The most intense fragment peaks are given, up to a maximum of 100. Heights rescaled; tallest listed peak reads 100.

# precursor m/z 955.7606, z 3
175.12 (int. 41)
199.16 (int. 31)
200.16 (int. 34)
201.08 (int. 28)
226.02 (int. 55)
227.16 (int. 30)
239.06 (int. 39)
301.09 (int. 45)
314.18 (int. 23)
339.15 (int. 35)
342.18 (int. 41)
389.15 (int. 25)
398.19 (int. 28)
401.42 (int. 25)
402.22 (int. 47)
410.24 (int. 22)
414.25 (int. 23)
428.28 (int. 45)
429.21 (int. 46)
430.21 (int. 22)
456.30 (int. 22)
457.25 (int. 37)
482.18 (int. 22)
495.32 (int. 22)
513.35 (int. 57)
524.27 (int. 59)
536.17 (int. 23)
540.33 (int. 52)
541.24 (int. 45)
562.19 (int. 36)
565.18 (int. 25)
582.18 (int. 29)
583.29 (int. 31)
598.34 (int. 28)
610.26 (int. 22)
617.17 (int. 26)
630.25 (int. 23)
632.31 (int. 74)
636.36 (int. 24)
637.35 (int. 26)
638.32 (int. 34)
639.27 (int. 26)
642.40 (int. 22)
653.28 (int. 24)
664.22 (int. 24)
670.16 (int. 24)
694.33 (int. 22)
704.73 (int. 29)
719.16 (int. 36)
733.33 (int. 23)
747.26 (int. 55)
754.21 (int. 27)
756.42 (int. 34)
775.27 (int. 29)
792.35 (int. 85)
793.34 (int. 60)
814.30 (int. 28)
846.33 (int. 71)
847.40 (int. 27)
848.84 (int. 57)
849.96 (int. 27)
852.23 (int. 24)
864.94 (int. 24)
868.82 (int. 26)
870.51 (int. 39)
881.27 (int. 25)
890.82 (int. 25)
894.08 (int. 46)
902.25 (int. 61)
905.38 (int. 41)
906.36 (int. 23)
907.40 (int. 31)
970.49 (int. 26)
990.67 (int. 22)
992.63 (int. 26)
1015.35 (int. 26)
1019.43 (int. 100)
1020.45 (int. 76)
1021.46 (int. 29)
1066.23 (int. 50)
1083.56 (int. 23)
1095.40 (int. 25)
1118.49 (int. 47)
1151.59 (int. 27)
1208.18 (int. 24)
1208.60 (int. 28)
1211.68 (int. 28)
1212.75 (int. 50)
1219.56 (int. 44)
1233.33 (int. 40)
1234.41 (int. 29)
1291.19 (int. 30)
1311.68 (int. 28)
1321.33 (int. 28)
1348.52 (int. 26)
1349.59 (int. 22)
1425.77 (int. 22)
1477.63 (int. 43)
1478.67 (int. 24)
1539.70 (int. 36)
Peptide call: THYC[+57.0215]GQVNSNNIEETVNLC[+57.0215]GWVDR
Chance of being right: 0.99
PTMs: carbamidomethylation on C4 and carbamidomethylation on C19; Calculated monoisotopic mass: 2864.2606 Da; Matched intensity: 31%; Bonds covered: 17 of 23; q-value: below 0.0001; Source protein: Aspartate--tRNA(Asp/Asn) ligase (aspS, Q112K0); Residues: 3-26; Measured neutral mass: 2864.260 Da; Order not fixed by the main ion series: T1-H2, G5-Q6, N8-S9, G20-W21, V22-D23
Labelled peaks: 1019.43 -> y8, 792.35 -> y6, 1020.45 -> y8 iso1, 632.31 -> y5, 846.33 -> b7, 524.27 -> b9 2+, 747.26 -> b6, 1118.49 -> y9, 402.22 -> b3, 1219.56 -> y10, 1477.63 -> y12, 905.38 -> y7, 175.12 -> y1, 239.06 -> b2, 562.19 -> b4, 638.32 -> b11 2+, 775.27 -> y6-NH3, 847.40 -> b7 iso1, 1348.52 -> y11, 389.15 -> y3, 1478.67 -> y12 iso1, 906.36 -> y7 iso1, 1349.59 -> y11 iso1, 610.26 -> y10 2+

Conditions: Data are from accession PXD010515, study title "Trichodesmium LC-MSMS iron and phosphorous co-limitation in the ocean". Derived from Trichodesmium erythraeum IMS101. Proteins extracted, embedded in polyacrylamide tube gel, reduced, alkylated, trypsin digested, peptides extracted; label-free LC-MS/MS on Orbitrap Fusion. Sample details: strain: IMS101. The enzyme used for digestion was trypsin. Recorded on Orbitrap Fusion. Fragment tolerance: 0.5 m/z.